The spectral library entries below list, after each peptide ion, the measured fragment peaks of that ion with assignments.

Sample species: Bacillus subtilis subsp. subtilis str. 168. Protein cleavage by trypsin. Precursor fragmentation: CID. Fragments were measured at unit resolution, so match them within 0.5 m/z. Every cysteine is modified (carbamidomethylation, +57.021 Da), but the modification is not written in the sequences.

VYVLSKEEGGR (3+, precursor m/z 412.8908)
487.9; 999 = y9^2 / 438.4; 206 = y8^2 / 263.1; 128 = b2 / 235.1; 120 = a2
569.5; 107 = y10^2 / 381.8; 55 = y7^2 / 362.3; 41 = b3 / 136.0; 27 = imm(Y)
488.7; 18 / 264.2; 13 / 236.1; 12 / 338.3; 11
475.4; 11 / 289.1; 11
Conf.: confident, 99%